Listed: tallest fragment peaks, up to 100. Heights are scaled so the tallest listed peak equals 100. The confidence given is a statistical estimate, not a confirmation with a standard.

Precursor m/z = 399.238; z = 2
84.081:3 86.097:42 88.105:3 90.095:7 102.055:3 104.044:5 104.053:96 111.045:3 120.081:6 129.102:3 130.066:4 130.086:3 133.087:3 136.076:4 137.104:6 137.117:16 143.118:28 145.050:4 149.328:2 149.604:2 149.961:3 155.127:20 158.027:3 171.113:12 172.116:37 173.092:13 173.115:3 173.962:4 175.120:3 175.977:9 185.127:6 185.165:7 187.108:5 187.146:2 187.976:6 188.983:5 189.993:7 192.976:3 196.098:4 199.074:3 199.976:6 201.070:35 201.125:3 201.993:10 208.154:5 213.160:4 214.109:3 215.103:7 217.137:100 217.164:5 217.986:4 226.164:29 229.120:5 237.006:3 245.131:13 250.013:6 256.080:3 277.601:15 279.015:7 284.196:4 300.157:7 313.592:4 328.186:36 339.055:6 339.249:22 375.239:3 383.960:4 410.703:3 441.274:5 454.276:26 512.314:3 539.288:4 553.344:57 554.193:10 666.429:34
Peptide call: MLVDLAK[+8.0142]
Assignment confidence: very strong
Next best: nothing close
Formula: C29[13C]6H64N6[15N]2O10S
Calculated monoisotopic mass: 796.4608 Da
Cleavages seen: 6 of 6
Protein's organism: Homo sapiens
Measured neutral mass: 796.461 Da
Matched peaks: a(2) 217.137; imm(M) 104.053; y(5) 553.344; imm(L/I) 86.097; internal-LVD 328.186; y(6) 666.429; y(2) 226.164; y(4) 454.276; y(3) 339.249; y(1) 155.127; y(1)-18 137.117; b(2) 245.131; internal-LV-28 185.165; internal-VD 215.103; internal-DLA 300.157; internal-LA 185.127; y(2)-18 208.154; internal-VD-28 187.108; internal-DL 229.120; internal-LVDL 441.274; internal-LV 213.160; internal-DL-28 201.125

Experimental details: Organism(s): Homo sapiens. SILAC HAP1 lysates (RIPA, 500 mM NaCl, sonication) pooled 1:1:1, acetone precipitated, trypsin digested; diGly antibody or TiO2 enrichment, SCX fractionation, StageTips; nanoLC C18 55 cm, DDA top15 HCD on Orbitrap. Sample conditions: strain: HAP1; material: cells; dose: 5 µM; time: 4 hours; extract: diGly (ubiquitin remnant) peptide enrichment. The digesting enzyme was trypsin. Setup: Q Exactive Plus, HCD.